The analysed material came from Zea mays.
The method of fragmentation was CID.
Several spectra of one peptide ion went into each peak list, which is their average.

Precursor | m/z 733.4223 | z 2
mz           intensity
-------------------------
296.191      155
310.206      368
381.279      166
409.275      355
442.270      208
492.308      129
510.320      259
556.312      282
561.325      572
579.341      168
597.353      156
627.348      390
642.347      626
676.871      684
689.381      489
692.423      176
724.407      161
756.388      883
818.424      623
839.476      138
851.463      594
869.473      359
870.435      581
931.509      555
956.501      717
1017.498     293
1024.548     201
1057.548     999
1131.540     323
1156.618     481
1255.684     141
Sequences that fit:
* LPVVTSLEANPVAR (99%)
Formula: C65H112N18O20
Calculated mass: 1464.8300 Da
Explained intensity: 67%
Bond coverage: 10 of 13
Annotation: 1057.55: y10, 756.39: y7, 956.50: y9, 676.87: y13^2, 851.46: y8-H2O, 1156.62: y11, 627.35: y6, 310.21: b3, 869.47: y8, 409.28: b4, 556.31: y5, 510.32: b5, 442.27: y4, 1024.55: b10, 692.42: b7-H2O, 579.34: b6-H2O, 381.28: a4, 724.41: precursor-H2O^2, 597.35: b6, 296.19: PVV internal, 1255.68: y12, 839.48: b8, 492.31: b5-H2O